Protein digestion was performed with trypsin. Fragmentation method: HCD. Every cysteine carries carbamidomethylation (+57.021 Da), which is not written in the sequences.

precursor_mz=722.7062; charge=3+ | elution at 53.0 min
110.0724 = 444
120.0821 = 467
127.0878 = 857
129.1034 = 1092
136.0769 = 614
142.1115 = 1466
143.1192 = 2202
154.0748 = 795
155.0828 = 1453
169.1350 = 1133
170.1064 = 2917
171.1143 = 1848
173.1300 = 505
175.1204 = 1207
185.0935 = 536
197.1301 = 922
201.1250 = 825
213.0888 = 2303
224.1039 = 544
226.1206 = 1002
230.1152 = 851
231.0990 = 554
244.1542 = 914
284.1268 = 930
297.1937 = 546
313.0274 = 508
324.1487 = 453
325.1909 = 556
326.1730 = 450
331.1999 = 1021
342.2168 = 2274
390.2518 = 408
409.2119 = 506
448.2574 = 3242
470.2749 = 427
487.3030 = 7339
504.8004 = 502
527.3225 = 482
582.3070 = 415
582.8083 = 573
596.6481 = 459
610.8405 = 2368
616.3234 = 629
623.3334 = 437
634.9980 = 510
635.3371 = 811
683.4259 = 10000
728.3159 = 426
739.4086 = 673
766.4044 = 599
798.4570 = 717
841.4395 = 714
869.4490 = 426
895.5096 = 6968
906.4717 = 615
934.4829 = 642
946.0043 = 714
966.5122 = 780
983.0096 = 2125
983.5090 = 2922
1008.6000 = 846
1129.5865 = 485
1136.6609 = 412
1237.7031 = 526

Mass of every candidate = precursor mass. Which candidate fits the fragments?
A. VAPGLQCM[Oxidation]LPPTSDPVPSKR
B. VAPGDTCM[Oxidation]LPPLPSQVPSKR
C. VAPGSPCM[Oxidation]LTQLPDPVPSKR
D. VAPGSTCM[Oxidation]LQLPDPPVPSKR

Option C, VAPGSPCM[Oxidation]LTQLPDPVPSKR.

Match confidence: strong
Identified fragments:
127.0878 int PG-CO
143.1192 a2
155.0828 int PG
169.1350 int PV-CO
171.1143 b2
175.1204 y1
185.0935 int SP
197.1301 int PV
213.0888 int PD
226.1206 int APG
230.1152 int TQ
244.1542 y4²⁺
297.1937 a4
325.1909 b4
326.1730 int LPD
342.2168 y6²⁺
390.2518 y3
409.2119 int PDPV
448.2574 y8²⁺
470.2749 y4-NH3
487.3030 y4
504.8004 y9²⁺
610.8405 y11-NH3²⁺
683.4259 y6
798.4570 y7
869.4490 y15-NH3²⁺
895.5096 y8
1008.6000 y9
1136.6609 y10
1237.7031 y11